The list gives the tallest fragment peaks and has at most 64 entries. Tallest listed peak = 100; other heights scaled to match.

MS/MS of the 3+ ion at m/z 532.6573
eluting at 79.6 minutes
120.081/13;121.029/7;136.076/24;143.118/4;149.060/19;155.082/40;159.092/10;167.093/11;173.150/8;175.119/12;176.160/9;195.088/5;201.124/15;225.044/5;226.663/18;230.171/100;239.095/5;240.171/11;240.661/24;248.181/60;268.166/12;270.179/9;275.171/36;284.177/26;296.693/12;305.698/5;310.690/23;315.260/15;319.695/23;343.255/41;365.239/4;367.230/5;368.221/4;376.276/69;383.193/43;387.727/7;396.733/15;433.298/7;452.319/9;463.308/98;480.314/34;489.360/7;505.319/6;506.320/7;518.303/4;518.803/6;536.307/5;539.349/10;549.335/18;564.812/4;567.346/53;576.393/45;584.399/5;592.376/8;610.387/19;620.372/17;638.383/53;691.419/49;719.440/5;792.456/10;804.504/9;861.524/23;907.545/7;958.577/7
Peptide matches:
* (tmt)-LHSAPGLDLSK(tmt), probability 99%
PTMs: a TMT 6/10/11-plex tag on the N-terminus and a TMT 6/10/11-plex tag on K11; Chemical formula: C66[13C]8H124N16[15N]2O20; Theoretical neutral mass: 1594.9448 Da; Error: +3.3 ppm; Bonds covered: 10 of 10; Organism: Mus musculus; Residues the ladder does not order: none
Labelled peaks: 155.082: PG internal | 201.124: LS internal | 230.171: intact tag | 240.661: b2++ | 268.166: PGL internal | 275.171: b3-H2O++ | 284.177: b3++ | 310.690: b4-H2O++ | 315.260: a1 | 319.695: b4++ | 343.255: b1 | 368.221: b5++ | 376.276: y1 | 383.193: PGLD internal | 387.727: b6-H2O++ | 396.733: b6++ | 452.319: a2 | 463.308: y2 | 480.314: b2 | 539.349: a3 | 549.335: b3-H2O | 567.346: b3 | 576.393: y3 | 610.387: a4 | 620.372: b4-H2O | 638.383: b4 | 691.419: y4 | 792.456: b6 | 804.504: y5 | 861.524: y6 | 958.577: y7

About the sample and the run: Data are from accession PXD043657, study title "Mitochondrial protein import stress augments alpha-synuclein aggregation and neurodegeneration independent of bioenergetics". Source species: Mus musculus. Sample conditions: material: spinal cord, Triton X-100 insoluble fraction; extract: 0.5% Triton X-100 insoluble fraction. Protease used: trypsin. The mass spectrometer used for acquisition was Orbitrap Fusion Lumos.